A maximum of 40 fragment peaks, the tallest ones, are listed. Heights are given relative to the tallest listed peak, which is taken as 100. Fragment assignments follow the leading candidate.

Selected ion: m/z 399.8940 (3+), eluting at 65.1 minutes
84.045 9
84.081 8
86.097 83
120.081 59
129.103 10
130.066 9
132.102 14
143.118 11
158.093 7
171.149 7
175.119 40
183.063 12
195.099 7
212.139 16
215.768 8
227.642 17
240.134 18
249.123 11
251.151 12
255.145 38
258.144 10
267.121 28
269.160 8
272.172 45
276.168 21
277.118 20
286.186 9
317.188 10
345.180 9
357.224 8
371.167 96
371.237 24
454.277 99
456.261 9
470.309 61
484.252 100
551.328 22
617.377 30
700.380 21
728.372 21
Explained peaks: 175.119 y1 +R | 272.172 y2 +P | 371.237 y3 +V | 470.309 y4 +V | 617.377 y5 +F | 371.167 b3 +(+42.01)-RGD | 484.252 b4 +L | 728.372 b6 +PF | 158.093 y1-NH3 | 255.145 y2-NH3 | 700.380 a6 | 86.097 immonium L/I | 120.081 immonium F
Candidates:
#1 (+42.01)-RGDLPFVVPR (85%)
Formula: C55H88N16O14
Theoretical neutral mass: 1196.6666 Da
Precursor mass error: -5.4 ppm
Bonds covered: 7 of 9
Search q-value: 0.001
Species: Homo sapiens
Neutral mass: 1196.660 Da

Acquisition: The origin of the sample is Homo sapiens. The study seeks the protein interaction partners of the dynein axonemal assembly factor SPAG1 in human airway epithelia, to understand its role in assembling ciliary dynein arms and in primary ciliary dyskinesia. SPAG1 was immunoprecipitated and the co-purified proteins were identified by LC-MS/MS in three separate acquisition batches. Digestion was done with trypsin. Note that the data were acquired on Q Exactive HF with HCD fragmentation.